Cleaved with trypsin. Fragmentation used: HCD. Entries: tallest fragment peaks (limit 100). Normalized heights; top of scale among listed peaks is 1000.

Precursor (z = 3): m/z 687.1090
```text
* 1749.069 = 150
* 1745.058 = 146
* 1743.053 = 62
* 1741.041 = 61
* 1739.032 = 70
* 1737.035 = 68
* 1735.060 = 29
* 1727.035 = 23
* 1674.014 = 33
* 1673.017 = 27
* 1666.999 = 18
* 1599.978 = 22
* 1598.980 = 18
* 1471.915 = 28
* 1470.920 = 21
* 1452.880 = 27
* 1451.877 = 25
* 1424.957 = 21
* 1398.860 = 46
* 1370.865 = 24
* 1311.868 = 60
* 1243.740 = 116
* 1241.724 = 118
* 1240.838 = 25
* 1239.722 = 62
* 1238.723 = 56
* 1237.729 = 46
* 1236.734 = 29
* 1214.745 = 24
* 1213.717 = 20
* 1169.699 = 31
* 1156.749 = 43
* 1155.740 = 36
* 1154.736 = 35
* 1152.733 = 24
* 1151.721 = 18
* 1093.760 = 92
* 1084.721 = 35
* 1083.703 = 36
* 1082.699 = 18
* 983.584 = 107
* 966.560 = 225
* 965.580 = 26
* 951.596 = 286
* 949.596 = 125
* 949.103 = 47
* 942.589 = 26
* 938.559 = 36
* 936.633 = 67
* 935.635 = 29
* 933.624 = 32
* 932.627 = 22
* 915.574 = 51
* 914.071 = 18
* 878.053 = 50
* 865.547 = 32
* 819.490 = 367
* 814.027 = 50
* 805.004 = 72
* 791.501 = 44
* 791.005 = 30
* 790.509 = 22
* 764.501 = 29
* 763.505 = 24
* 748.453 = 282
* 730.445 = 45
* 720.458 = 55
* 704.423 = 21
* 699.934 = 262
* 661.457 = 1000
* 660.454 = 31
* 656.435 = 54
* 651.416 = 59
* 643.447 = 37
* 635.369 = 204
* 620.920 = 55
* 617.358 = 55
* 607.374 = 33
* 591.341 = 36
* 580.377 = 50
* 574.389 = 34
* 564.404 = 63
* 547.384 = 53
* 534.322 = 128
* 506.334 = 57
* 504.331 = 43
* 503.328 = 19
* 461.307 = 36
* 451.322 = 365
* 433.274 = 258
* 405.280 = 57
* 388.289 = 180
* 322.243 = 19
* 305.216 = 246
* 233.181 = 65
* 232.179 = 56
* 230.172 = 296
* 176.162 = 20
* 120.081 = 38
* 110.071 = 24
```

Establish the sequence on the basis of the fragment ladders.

The precursor ion (m/z 687.1090, charge 3+) has a neutral mass of 2058.305 Da.

Starting from water plus a proton (19.018), the y series reads from the C-terminus:
y1 451.322: +432.304 = K(+304.21)
y2 564.404: +113.082 = L/I
y3 661.457: +97.053 = P
y4 1093.760: +432.303 = K(+304.21)
y5 1240.838: +147.078 = F
y6 1311.868: +71.030 = A
y7 1424.957: +113.089 = L/I
Delta (MH+ - last y): 634.36 = a stretch of undetermined residues

b series | from N-terminus | start H+ (1.007):
b1 433.274: +432.267 = Q with the terminal +304.21
b2 534.322: +101.048 = T
b3 635.369: +101.047 = T
b4 748.453: +113.084 = L/I
b5 819.490: +71.037 = A
b6 966.560: +147.070 = F
b7 1398.860: +432.300 = K(+304.21)
Step from the last b ion to MH+ less water: 642.44 = a stretch of undetermined residues

The peptide in the match is [TMTpro]-QTTLAFK[TMTpro]PIK[TMTpro], at 2058.302 Da by calculation. The mass differences alone cannot distinguish L from I.

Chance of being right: 0.99
Ions assigned: 451.322 is y1 | 564.404 is y2 | 661.457 is y3 | 1093.760 is y4 | 547.384 is y4^2+ | 1240.838 is y5 | 620.920 is y5^2+ | 1311.868 is y6 | 656.435 is y6^2+ | 1424.957 is y7 | 763.505 is y8^2+ | 814.027 is y9^2+ | 433.274 is b1 | 534.322 is b2 | 635.369 is b3 | 748.453 is b4 | 819.490 is b5 | 966.560 is b6 | 1398.860 is b7 | 699.934 is b7^2+ | 805.004 is b9^2+ | 643.447 is y3-H2O | 617.358 is b3-H2O | 730.445 is b4-H2O | 405.280 is a1 | 607.374 is a3 | 720.458 is a4 | 791.501 is a5 | 938.559 is a6 | 1370.865 is a7 | 580.377 is internal FK[TMTpro] | 651.416 is internal AFK[TMTpro] | 764.501 is internal LAFK[TMTpro] | 120.081 is immonium F | 305.216 is whole tag